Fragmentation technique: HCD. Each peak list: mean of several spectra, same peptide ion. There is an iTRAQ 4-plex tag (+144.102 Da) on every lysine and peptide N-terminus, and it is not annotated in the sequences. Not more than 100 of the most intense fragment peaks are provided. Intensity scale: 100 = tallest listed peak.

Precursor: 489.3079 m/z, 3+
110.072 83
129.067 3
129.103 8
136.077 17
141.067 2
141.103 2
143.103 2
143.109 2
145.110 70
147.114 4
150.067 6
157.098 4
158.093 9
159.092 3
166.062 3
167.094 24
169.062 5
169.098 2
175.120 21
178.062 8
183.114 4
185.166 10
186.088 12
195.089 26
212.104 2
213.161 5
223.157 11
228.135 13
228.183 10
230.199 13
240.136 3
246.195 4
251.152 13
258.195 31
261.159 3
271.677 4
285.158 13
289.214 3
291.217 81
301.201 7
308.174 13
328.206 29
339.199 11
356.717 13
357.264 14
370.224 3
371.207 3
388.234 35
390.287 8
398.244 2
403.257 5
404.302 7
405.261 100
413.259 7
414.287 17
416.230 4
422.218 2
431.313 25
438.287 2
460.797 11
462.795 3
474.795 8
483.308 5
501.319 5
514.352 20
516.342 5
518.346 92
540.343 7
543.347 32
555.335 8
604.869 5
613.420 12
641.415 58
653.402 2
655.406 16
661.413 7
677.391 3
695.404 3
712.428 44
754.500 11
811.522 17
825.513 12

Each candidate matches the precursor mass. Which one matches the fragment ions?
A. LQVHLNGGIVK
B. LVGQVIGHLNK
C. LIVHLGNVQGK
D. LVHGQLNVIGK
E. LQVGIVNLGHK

Answer: B

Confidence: 0.99
Peak annotations: 110.072 Imm-H | 129.103 internal VG-CO | 145.110 tag ion | 157.098 internal VG | 158.093 internal GQ-CO | 167.094 internal GH-CO | 185.166 internal VI-CO | 186.088 internal GQ | 195.089 internal GH | 213.161 internal VI | 223.157 internal HL-CO | 228.135 internal QV | 230.199 a1 | 251.152 internal HL | 258.195 b1 | 285.158 internal VGQ | 291.217 y1 | 308.174 internal IGH | 328.206 y4^2+ | 356.717 y5^2+ | 357.264 b2 | 388.234 y2-NH3 | 398.244 internal GQVI | 405.261 y2 | 413.259 y6^2+ | 414.287 b3 | 422.218 internal GHLN | 462.795 y7^2+ | 474.795 b8^2+ | 483.308 parent-H2O^3+ | 501.319 y3-NH3 | 518.346 y3 | 555.335 y9^2+ | 604.869 y10^2+ | 613.420 a5 | 641.415 b5 | 655.406 y4 | 695.404 y5-NH3 | 712.428 y5 | 754.500 b6 | 811.522 b7 | 825.513 y6